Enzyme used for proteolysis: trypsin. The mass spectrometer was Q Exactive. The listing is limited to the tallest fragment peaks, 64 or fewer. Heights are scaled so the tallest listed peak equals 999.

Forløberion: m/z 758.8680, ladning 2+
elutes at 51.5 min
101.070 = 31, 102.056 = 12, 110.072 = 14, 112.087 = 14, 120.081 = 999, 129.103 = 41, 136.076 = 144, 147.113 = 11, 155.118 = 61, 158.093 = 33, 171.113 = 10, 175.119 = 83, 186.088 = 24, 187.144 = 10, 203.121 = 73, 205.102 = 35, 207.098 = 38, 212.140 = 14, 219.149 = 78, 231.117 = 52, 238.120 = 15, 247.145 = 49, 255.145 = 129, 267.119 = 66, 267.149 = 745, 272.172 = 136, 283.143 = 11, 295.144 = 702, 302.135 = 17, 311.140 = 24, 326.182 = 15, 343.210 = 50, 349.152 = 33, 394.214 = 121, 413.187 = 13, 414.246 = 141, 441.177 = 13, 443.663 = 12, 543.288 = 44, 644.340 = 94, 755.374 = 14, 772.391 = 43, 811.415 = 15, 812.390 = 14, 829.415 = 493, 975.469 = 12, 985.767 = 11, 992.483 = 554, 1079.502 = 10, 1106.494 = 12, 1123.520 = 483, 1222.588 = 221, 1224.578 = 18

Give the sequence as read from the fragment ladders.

Precursor m/z 758.8680, charge 2+, neutral mass 1515.721 Da.

y-ion ladder, read starting at the C-terminus, from H2O plus a proton (19.018):
y1 175.119: +156.101 = R
y2 272.172: +97.053 = P
y3 343.210: +71.038 = A
y4 414.246: +71.036 = A
y5 543.288: +129.042 = E
y6 644.340: +101.052 = T
y7 772.391: +128.051 = Q
y8 829.415: +57.024 = G
y9 992.483: +163.068 = Y
y10 1123.520: +131.037 = M
y11 1222.588: +99.068 = V
Last y ion to MH+: 294.14 = perhaps F + F

Reading from the N-terminal end, the b series starts at a proton (1.007):
b2 295.144: +294.137 = perhaps F + F
b3 394.214: +99.070 = V

Sequence with mass gaps: <294.137>VMYGQTEAAPR.

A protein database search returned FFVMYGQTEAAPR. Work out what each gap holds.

The gap of 294.137 is FF, calculated 294.137.
Total: 1515.718 Da calculated, 1515.721 Da from the precursor.

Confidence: 99%
Marked peaks: 101.070: imm(Q), 102.056: imm(E), 112.087: imm(R-17), 120.081: imm(F), 136.076: imm(Y), 158.093: y1-17, 175.119: y1, 186.088: internal GQ, 203.121: internal VM-28, 219.149: internal FV-28, 231.117: internal VM, 247.145: internal FV, 255.145: y2-17, 267.149: a2, 272.172: y2, 295.144: b2, 302.135: internal TEA, 326.182: y3-17, 343.210: y3, 349.152: internal YGQ, 394.214: b3, 414.246: y4, 543.288: y5, 644.340: y6, 755.374: y7-17, 772.391: y7, 812.390: y8-17, 829.415: y8, 992.483: y9, 1106.494: y10-17, 1123.520: y10, 1222.588: y11